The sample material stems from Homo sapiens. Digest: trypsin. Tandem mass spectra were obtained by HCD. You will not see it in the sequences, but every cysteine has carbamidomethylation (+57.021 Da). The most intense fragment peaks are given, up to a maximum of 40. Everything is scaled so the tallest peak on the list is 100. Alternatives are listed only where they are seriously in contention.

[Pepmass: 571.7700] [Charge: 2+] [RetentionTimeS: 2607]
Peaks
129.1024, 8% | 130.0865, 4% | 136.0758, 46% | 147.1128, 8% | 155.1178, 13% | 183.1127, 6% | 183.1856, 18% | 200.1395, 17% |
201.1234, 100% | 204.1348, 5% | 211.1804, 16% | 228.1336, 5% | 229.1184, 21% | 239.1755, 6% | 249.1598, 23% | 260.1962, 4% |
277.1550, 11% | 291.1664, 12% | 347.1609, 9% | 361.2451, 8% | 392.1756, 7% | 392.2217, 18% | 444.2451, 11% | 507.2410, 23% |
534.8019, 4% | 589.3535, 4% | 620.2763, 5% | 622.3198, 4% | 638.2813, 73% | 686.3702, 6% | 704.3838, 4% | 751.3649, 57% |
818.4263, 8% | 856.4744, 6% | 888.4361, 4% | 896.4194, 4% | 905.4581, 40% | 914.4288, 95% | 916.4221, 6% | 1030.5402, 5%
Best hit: N[+0.9840]IYLMDTSGK
Confidence: 0.90
Competing matches: nothing close
Molecular formula: C49H79N11O18S
Mass error: -6.2 ppm
Matched intensity: 68%
Bond coverage: 7 of 9
Organism: Homo sapiens
Order not fixed by the main ion series: N1-I2, D6-T7
Peak labels: y(1)-H2O 129.1024, y(1)-NH3 130.0865, imm. Y 136.0758, y(1) 147.1128, a(2) 201.1234, y(2) 204.1348, b(2) 229.1184, int. IY-CO 249.1598, int. IY 277.1550, y(3) 291.1664, y(5) 507.2410, y(6)-H2O 620.2763, y(6) 638.2813, y(7) 751.3649, y(8)-H2O 896.4194, y(8) 914.4288